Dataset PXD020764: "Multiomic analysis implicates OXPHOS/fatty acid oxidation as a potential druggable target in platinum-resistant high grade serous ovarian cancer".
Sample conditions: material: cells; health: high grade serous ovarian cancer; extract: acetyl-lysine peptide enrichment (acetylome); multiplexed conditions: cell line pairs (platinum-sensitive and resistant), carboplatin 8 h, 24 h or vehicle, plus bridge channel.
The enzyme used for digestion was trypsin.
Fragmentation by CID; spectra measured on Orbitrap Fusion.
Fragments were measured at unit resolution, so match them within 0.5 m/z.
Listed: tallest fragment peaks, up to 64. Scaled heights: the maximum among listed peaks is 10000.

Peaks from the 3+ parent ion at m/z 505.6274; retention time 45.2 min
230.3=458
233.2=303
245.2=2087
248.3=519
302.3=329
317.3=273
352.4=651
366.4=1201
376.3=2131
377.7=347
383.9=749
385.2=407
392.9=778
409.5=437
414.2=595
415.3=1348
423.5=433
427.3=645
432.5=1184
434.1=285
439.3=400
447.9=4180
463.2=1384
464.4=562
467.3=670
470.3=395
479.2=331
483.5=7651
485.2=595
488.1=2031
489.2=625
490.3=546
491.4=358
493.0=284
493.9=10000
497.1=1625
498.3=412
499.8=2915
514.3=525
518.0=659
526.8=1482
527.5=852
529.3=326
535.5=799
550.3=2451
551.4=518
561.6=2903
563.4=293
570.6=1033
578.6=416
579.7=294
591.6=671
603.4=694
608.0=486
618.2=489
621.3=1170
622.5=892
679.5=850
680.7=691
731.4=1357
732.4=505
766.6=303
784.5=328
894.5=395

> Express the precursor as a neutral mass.
Mass (neutral) 1513.860 Da, computed as (m/z − 1.00728) × 3.

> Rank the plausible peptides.
(tmt)-SK(ac)MIYASSK(tmt) - high, 99%

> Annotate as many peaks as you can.
y1+: 376.3
y2+: 463.2
y3+: 550.3
y4+: 621.3
y5+: 784.5
y5++: 392.9
b1+: 317.3
b3+: 618.2
b4+: 731.4
b4++: 366.4
b5+: 894.5
b5++: 447.9
b6++: 483.5
b7++: 526.8
b8++: 570.6
prec-H2O+++: 499.8
y2+ M+1: 464.4
y3+ M+1: 551.4
b4+ M+1: 732.4

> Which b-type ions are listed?
b1, b3, b4, b5, b6, b7 and b8.

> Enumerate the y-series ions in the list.
y1, y2, y3, y4 and y5.